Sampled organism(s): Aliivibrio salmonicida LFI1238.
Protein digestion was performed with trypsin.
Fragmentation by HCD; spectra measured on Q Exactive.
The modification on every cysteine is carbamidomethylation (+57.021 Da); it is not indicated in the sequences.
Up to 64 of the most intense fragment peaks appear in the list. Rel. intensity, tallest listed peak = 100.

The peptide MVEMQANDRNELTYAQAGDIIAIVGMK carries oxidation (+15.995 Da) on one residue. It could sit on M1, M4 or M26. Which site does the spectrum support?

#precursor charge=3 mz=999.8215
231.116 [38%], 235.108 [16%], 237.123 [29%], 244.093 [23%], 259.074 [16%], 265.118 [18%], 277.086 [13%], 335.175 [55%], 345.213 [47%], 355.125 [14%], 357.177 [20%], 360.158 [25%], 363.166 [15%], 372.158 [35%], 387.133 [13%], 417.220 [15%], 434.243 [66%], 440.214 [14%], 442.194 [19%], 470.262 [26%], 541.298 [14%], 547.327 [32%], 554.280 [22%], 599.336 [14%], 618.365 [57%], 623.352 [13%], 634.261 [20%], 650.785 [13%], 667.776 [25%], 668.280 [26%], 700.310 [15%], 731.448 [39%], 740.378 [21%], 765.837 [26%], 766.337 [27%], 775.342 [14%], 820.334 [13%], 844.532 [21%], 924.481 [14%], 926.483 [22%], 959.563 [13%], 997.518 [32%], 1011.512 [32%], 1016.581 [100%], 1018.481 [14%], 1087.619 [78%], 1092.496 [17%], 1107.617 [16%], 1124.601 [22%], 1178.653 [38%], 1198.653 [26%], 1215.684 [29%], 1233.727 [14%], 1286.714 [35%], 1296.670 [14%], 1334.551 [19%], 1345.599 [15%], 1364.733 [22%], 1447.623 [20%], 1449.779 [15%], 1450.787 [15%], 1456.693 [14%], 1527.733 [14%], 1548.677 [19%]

M4 is the site: MVEM(+15.99)QANDRNELTYAQAGDIIAIVGMK. M4 accounts for b2 at 231.116 and b3 at 360.158, which M1 cannot do. For y4 at 434.243, y10 at 1016.581 and y11 at 1087.619, M4 gives a match and placement on M26 gives none.

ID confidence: very high
Annotated peaks: b2 (231.12), int. YA (235.11), int. TY-CO (237.12), int. NE (244.09), int. EM(+15.99)-H2O (259.07), int. TY (265.12), int. EM(+15.99) (277.09), y3 (335.18), int. NEL (357.18), b3 (360.16), int. YAQ (363.17), y4-NH3 (417.22), y4 (434.24), y5 (547.33), y12-H2O²⁺ (599.34), y6 (618.37), b11²⁺ (667.78), b11²⁺+i (668.28), y7 (731.45), b13-H2O²⁺ (765.84), b13-NH3²⁺ (766.34), b7 (820.33), y8 (844.53), y9 (959.56), y10 (1016.58), y11 (1087.62), y12-NH3 (1198.65), y12 (1215.68), y13 (1286.71), b11 (1334.55), b12 (1447.62), y14 (1449.78), y14+i (1450.79), b13 (1548.68)